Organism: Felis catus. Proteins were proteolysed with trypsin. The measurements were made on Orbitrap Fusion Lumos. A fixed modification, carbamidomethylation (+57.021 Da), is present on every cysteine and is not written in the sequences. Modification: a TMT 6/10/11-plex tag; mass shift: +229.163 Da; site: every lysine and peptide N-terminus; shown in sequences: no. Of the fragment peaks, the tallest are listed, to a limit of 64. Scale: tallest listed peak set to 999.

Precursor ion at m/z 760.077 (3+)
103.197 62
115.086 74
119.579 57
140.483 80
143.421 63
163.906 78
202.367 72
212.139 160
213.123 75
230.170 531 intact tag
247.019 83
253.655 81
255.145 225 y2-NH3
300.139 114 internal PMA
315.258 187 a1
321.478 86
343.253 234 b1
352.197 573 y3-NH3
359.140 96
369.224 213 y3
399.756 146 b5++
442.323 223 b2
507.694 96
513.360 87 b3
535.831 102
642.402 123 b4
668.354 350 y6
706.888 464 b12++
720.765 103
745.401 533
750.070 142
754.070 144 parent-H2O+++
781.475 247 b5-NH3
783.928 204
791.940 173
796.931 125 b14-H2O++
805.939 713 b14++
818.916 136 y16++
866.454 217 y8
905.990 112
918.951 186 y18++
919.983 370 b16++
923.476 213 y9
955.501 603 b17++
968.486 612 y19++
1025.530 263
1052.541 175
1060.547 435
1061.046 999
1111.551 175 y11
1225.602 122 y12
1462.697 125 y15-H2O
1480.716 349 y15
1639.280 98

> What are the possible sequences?
IVAERPGTNSTGPTPMAPPR, very strong, 99%

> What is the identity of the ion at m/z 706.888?
The signal at m/z 706.888 is annotated b12++: the first 12 residues (IVAERPGTNSTG), charge 2+.

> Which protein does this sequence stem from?
Tripartite motif containing 28 (TRIM28, A0ABI8AP92), residues 406 to 425.

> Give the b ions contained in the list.
b1, b2, b3, b4, b5, b12, b14, b16 and b17.

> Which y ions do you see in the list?
y3, y6, y8, y9, y11, y12, y15, y16, y18 and y19.